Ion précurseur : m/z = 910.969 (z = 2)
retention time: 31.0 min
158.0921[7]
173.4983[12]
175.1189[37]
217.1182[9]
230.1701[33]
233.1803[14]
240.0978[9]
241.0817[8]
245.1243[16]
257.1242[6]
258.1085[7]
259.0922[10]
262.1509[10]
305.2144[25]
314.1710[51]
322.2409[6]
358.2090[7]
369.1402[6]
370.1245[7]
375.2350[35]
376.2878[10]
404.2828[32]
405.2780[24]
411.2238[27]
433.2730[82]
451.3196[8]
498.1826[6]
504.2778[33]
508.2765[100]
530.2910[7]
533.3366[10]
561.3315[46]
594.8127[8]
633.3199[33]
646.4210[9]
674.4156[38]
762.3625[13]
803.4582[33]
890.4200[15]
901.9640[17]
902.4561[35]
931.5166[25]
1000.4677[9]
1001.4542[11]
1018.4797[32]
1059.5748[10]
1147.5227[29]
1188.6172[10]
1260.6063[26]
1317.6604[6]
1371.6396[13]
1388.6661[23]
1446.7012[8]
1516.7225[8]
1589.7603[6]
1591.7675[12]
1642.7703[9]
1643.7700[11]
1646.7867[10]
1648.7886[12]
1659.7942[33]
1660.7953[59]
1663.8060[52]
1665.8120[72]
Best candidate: [TMTpro]-QQLEQQEEELSR, 99%
Explained intensity: 55%
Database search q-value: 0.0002
Annotated peaks:
433.2730 → b1
561.3315 → b2
674.4156 → b3
175.1189 → y1
375.2350 → y3
902.4561 → p-NH3++
504.2778 → y4
633.3199 → y5
803.4582 → b4
1018.4797 → y8
1147.5227 → y9
1260.6063 → y10
305.2144 → cleaved tag
931.5166 → b5
405.2780 → a1
1388.6661 → y11
901.9640 → p-H2O++
245.1243 → y2-NH3
890.4200 → y7
762.3625 → y6
1371.6396 → y11-NH3
1001.4542 → y8-NH3
262.1509 → y2
259.0922 → int. EE
1059.5748 → b6
533.3366 → a2
1188.6172 → b7
646.4210 → a3
240.0978 → int. EQ-H2O
1000.4677 → y8-H2O
241.0817 → int. EE-H2O
1446.7012 → b9
158.0921 → y1-NH3
358.2090 → y3-NH3
258.1085 → int. EQ
257.1242 → int. QQ
1317.6604 → b8

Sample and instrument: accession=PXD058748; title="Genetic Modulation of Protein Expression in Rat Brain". The specimen is from Rattus norvegicus. Conditions of this sample: material: whole brain. Enzymatic digestion was performed using trypsin. Acquisition details: instrument Orbitrap Fusion, fragmentation HCD.